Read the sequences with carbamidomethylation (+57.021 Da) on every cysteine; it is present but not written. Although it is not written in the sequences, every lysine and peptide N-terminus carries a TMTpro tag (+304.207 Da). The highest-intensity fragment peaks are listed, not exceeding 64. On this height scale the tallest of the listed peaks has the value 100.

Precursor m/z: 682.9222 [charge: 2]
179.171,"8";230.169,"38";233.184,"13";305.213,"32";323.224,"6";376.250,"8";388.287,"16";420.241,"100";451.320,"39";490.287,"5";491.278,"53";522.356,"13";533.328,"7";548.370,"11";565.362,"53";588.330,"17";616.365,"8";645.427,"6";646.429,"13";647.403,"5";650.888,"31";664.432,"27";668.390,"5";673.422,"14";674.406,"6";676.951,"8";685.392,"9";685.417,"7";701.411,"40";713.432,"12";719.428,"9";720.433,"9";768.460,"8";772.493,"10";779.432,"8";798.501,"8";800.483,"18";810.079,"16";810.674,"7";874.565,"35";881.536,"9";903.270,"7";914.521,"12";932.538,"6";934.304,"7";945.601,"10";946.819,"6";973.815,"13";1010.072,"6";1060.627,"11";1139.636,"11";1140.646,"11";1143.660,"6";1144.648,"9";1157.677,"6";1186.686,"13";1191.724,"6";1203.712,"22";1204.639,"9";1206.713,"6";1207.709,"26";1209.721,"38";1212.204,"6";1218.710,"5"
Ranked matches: {"DAPIVNK": 0.99}
Mods: only the fixed ones; Elemental formula: C49[13C]14H107N11[15N]4O17; Calculated mass: 1363.8320 Da; Mass error: -1.6 ppm; Bonds covered: 6 of 6; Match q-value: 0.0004; Organism: Homo sapiens; Order not shown by the fragments: none
Fragment ions: y1 451.320, y2 565.362, y3 664.432, y5 874.565, y6 945.601, b1 420.241, b2 491.278, b3 588.330, b4 701.411, b5 800.483, b6 914.521, y3-NH3 647.403, a4 673.422, a5 772.493, precursor-NH3^2 674.406, whole tag 305.213

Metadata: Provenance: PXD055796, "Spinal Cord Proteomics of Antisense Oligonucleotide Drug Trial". The biological material was derived from Homo sapiens. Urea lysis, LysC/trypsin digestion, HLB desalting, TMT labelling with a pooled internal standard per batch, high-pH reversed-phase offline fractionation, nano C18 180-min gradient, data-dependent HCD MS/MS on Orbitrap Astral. Experimental condition: run type: fraction series; material: spinal cord tissue; extract: high-pH reversed-phase peptide fraction; fraction: 86. The proteins underwent trypsin digestion. These are HCD spectra acquired on Orbitrap Astral.